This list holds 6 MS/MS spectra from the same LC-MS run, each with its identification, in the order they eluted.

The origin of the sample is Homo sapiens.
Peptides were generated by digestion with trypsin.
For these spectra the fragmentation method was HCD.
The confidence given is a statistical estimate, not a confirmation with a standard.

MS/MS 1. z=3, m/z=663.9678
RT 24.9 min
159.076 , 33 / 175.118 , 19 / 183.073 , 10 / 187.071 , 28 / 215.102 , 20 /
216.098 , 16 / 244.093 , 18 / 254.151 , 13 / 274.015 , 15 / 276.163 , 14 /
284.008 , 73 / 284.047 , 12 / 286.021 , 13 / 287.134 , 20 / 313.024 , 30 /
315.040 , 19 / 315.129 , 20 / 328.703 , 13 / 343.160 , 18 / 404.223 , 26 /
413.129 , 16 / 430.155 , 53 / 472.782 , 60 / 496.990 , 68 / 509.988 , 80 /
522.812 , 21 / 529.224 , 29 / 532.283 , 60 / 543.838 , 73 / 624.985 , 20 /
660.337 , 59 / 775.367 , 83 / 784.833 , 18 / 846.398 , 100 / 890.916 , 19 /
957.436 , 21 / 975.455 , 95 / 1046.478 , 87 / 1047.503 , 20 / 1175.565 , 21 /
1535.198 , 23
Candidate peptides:
1. DAQDVQASQAEADQQQTR with an M+1 precursor	0.90
Peak assignments: 846.398 is y7, 975.455 is y8, 1046.478 is y9, 775.367 is y6, 532.283 is y4, 660.337 is y5, 430.155 is b4, 159.076 is a2, 529.224 is b5, 187.071 is b2, 404.223 is y3, 957.436 is y8-H2O, 315.129 is b3, 215.102 is int. DV, 287.134 is a3, 175.118 is y1, 343.160 is int. QDV, 244.093 is int. QD, 413.129 is b4-NH3, 216.098 is int. SQ, 276.163 is y2

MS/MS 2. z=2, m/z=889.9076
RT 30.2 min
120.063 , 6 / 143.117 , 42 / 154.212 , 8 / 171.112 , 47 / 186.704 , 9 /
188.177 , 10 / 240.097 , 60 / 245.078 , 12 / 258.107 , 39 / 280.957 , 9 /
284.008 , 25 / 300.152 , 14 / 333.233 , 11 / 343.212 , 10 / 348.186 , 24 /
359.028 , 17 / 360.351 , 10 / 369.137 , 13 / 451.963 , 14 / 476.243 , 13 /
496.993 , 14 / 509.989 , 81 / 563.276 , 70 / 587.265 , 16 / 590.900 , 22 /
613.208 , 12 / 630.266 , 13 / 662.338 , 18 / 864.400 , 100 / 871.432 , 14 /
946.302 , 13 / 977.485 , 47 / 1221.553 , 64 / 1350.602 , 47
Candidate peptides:
1. AVEQEDELSDVSQGGSK with an M+1 precursor	0.90
Peak assignments: 864.400 is y9, 563.276 is y6, 1221.553 is y12, 240.097 is int. EQ-H2O, 977.485 is y10, 171.112 is b2, 1350.602 is y13, 143.117 is a2, 258.107 is int. EQ, 348.186 is y4, 662.338 is y7, 300.152 is b3, 476.243 is y5, 245.078 is int. ED

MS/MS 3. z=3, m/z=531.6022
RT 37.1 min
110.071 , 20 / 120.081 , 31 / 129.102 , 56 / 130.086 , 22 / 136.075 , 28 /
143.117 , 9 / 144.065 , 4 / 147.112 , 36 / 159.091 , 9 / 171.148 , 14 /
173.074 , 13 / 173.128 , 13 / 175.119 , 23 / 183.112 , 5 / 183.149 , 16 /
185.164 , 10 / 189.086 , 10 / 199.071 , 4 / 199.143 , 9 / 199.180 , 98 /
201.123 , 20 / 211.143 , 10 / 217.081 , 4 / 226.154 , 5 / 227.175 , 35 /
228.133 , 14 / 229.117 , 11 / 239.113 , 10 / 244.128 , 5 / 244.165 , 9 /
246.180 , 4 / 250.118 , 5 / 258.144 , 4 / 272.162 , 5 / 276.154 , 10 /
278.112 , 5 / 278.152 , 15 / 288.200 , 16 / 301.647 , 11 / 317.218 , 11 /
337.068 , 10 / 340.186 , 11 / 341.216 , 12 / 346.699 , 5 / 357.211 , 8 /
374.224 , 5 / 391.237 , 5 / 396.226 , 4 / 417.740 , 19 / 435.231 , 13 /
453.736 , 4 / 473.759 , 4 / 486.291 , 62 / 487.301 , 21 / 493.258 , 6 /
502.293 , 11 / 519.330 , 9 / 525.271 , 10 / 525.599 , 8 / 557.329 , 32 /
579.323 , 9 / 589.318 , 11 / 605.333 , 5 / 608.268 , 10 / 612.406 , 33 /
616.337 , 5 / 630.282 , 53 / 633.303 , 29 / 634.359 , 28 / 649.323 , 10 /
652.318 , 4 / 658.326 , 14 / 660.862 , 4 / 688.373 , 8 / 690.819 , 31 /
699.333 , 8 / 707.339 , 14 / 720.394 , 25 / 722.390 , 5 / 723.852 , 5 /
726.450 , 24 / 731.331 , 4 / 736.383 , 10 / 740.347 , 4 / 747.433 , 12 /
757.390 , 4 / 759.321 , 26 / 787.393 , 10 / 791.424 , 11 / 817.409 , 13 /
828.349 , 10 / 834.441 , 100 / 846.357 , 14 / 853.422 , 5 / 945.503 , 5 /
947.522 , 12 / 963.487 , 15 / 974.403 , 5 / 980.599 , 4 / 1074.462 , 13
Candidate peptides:
1. DRGSDVESLDKLMK	0.99
Peak assignments: 129.102 is y1-H2O, 630.282 is b6, 147.112 is y1, 634.359 is y5, 759.321 is b7, 130.086 is y1-NH3, 417.740 is y7++, 278.152 is y2, 846.357 is b8, 658.326 is b12++, 1074.462 is b10, 747.433 is y6, 828.349 is b8-H2O, 649.323 is b12-H2O++, 519.330 is y4, 525.599 is parent-H2O+++, 357.211 is int. LDK, 493.258 is y13+++, 945.503 is y8-H2O, 723.852 is b13++, 374.224 is y6++, 391.237 is y3, 731.331 is a7

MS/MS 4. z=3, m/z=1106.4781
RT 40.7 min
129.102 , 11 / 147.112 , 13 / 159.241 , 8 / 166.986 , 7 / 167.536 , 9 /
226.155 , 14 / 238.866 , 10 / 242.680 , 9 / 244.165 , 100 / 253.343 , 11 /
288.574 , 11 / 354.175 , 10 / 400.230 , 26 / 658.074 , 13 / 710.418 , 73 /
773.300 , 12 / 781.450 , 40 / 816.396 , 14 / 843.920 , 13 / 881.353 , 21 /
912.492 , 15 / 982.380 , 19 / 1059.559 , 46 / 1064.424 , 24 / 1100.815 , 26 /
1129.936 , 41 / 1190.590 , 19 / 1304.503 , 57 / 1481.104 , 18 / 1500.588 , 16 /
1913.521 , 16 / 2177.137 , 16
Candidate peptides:
1. APDTNKEDDSKDNDSESDYMFMAPGAGAIPK with an M+1 precursor	0.85
2. none of these	0.15
Peak assignments: 244.165 is y2, 710.418 is y8, 1059.559 is y11, 781.450 is y9, 881.353 is b16++, 982.380 is b18++, 1190.590 is y12, 912.492 is y10, 226.155 is y2-H2O, 147.112 is y1, 129.102 is y1-H2O, 354.175 is int. PGAGA

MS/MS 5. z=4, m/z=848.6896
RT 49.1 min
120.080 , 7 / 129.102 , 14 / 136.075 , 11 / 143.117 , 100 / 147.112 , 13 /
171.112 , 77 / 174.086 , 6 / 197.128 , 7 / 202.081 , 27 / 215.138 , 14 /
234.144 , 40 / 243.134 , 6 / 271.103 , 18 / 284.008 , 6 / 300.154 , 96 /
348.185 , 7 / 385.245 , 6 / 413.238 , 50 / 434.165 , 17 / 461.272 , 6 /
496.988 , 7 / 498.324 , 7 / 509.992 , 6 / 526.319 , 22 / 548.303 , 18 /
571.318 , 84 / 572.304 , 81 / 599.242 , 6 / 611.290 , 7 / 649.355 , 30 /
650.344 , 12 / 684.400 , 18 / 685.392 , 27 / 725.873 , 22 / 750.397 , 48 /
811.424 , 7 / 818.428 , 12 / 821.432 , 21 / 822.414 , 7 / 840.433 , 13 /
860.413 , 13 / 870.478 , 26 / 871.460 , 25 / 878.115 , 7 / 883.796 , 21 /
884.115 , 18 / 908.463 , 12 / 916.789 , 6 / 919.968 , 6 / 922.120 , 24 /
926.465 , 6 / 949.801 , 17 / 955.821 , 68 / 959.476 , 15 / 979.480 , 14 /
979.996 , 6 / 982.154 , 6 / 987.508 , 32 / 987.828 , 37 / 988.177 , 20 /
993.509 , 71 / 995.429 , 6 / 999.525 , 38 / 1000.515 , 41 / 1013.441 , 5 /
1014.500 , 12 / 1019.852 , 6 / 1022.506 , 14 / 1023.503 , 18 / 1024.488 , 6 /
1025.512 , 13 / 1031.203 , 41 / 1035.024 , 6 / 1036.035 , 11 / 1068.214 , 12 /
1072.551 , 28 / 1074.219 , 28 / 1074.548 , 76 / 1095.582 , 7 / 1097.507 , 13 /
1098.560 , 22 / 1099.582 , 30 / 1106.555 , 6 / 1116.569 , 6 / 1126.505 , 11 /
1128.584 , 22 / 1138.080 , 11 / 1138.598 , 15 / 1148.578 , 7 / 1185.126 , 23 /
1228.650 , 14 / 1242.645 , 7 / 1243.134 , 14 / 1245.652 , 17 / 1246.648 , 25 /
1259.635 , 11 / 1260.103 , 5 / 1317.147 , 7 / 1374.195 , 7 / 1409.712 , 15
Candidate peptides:
1. GIEILTDMSRPVELSDRETLLNSATTSLNSK with an M+1 precursor	0.85
2. none of these	0.15
Peak assignments: 143.117 is a2, 300.154 is b3, 171.112 is b2, 1074.548 is y29+++ iso1, 993.509 is y27+++, 955.821 is y26+++, 413.238 is b4, 750.397 is y7, 1031.203 is y28+++, 234.144 is y2, 649.355 is y6, 1074.219 is y29+++, 202.081 is int. NS, 922.120 is y25+++, 1185.126 is b21++, 526.319 is b5, 1098.560 is b10-H2O, 1128.584 is b20++, 821.432 is y8, 883.796 is y24+++, 1023.503 is y10 iso1, 548.303 is y5, 1022.506 is y10, 215.138 is int. LT, 129.102 is y1-H2O, 147.112 is y1, 908.463 is y9, 1138.080 is y21++, 1259.635 is y23++, 348.185 is y3, 1374.195 is y25-NH3++, 197.128 is int. PV, 498.324 is a5, 385.245 is a4, 1116.569 is b10, 243.134 is int. IE, 461.272 is y4, 174.086 is int. NS-CO

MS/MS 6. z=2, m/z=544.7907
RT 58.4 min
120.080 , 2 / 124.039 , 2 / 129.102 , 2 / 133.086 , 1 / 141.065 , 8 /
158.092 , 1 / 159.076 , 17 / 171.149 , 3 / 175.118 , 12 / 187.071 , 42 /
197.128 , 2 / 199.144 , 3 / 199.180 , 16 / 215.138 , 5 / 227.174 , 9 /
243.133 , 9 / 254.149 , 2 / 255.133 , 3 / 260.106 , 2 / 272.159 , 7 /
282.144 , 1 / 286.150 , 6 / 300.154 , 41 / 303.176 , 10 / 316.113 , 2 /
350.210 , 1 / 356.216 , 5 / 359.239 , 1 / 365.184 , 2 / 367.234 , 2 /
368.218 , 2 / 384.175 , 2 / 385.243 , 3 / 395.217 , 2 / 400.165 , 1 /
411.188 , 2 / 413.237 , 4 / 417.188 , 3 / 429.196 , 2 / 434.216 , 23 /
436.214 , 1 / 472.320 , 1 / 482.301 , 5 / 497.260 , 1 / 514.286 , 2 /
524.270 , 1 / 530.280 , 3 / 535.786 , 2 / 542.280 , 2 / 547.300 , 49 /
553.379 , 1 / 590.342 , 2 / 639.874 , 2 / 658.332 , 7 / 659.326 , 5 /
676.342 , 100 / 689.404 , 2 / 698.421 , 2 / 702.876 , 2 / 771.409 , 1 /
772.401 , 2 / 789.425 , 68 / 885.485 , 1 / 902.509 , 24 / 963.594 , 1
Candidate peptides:
1. GELLELMQR	0.99
Peak assignments: 676.342 is y5, 789.425 is y6, 547.300 is y4, 187.071 is b2, 300.154 is b3, 902.509 is y7, 434.216 is y3, 159.076 is a2, 199.180 is int. LL-CO, 175.118 is y1, 303.176 is y2, 243.133 is int. EL, 227.174 is int. LL, 658.332 is y5-H2O, 272.159 is a3, 286.150 is y2-NH3, 356.216 is int. ELL, 215.138 is int. EL-CO, 413.237 is b4, 385.243 is a4, 417.188 is y3-NH3, 772.401 is y6-NH3, 542.280 is b5, 395.217 is y6++, 514.286 is a5, 535.786 is parent-H2O++, 260.106 is int. MQ, 158.092 is y1-NH3, 524.270 is b5-H2O, 282.144 is b3-H2O, 885.485 is y7-NH3, 771.409 is y6-H2O